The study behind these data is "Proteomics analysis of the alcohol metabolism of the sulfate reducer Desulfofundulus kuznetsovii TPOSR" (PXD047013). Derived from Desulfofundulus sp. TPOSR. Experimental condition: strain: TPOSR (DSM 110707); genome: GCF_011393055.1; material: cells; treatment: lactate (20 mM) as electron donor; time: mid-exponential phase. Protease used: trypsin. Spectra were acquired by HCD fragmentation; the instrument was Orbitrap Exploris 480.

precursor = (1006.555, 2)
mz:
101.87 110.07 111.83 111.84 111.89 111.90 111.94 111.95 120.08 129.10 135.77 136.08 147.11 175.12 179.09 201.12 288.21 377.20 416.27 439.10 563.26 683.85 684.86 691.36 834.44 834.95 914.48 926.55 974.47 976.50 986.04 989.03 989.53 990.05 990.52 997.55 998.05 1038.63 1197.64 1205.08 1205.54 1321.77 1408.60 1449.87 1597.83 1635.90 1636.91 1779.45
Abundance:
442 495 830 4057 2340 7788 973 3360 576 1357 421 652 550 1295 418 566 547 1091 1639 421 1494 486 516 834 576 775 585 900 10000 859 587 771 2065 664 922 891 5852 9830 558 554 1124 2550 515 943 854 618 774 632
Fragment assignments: y1 = 175.12, y4 = 416.27, y10 = 1038.63, y13 = 1321.77, y14 = 1449.87, y16 = 1635.90, b3 = 377.20, b5 = 563.26, b6 = 691.36, b9 = 974.47, b13 2+ = 684.86, b16 2+ = 834.44, precursor-H2O 2+ = 997.55, precursor-NH3 2+ = 998.05, imm(Y) = 136.08, b16 2+ 13C = 834.95, y16 13C = 1636.91
Suggested sequence: GYRGEKPADLPALVEAIGR
Estimated probability: 0.90
Formula: C89H146N26O27
Monoisotopic mass: 2011.0851 Da
Share of listed intensity explained: 52%
Backbone bonds with an ion: 8 of 18
From protein: Acetyltransferase (SAMN02745219_01243, A0A1M6ELP2)
Position in protein: 617-635